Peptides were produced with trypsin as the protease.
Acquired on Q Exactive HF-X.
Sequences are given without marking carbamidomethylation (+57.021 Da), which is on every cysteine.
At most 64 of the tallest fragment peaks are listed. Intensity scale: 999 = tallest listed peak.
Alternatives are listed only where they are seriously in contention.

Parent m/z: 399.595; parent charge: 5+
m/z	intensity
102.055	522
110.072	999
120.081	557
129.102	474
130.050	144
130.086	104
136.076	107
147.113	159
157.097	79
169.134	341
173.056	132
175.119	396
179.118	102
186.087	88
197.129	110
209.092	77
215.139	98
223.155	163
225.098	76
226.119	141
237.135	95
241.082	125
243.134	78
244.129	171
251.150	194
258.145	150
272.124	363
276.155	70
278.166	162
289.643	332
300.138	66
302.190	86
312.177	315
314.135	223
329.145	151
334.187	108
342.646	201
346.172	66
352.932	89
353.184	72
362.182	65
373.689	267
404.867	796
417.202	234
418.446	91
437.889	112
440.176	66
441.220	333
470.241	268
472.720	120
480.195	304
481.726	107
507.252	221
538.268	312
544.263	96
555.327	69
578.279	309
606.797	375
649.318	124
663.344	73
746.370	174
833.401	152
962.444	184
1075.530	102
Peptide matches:
1. DGVGQEPVHLESPAHEHR | confident, 99%
Mods: none; Share of listed intensity explained: 74%; Cleavages seen: 15 of 17; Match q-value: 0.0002; Neutral mass: 1992.939 Da; Residues whose order the peaks leave open: D1-G2, Q5-E6
Assigned peaks:
102.055	522	imm E
110.072	999	imm H
120.081	557	n/a
129.102	474	internal GV-CO
130.050	144	n/a
130.086	104	n/a
136.076	107	n/a
147.113	159	n/a
157.097	79	internal GV
169.134	341	internal PV-CO
173.056	132	b2+
175.119	396	y1+
179.118	102	n/a
186.087	88	internal GQ
197.129	110	internal PV
209.092	77	n/a
215.139	98	internal LE-CO
223.155	163	internal HL-CO
225.098	76	n/a
226.119	141	n/a
237.135	95	internal VH
241.082	125	n/a
243.134	78	internal LE
244.129	171	a3+
251.150	194	internal HL
258.145	150	n/a
272.124	363	b3+
276.155	70	n/a
278.166	162	n/a
289.643	332	y4++
300.138	66	n/a
302.190	86	n/a
312.177	315	y2+
314.135	223	internal ESP
329.145	151	b4+
334.187	108	internal PVH
342.646	201	n/a
346.172	66	n/a
352.932	89	n/a
353.184	72	n/a
362.182	65	n/a
373.689	267	y6++
404.867	796	y10+++
417.202	234	y7++
418.446	91	n/a
437.889	112	y11+++
440.176	66	b5-NH3+
441.220	333	y3+
470.241	268	y12+++
472.720	120	y8-H2O++
480.195	304	n/a
481.726	107	y8++
507.252	221	n/a
538.268	312	y9++
544.263	96	n/a
555.327	69	n/a
578.279	309	y4+
606.797	375	y10++
649.318	124	y5+
663.344	73	internal PVHLES
746.370	174	y6+
833.401	152	y7+
962.444	184	y8+
1075.530	102	y9+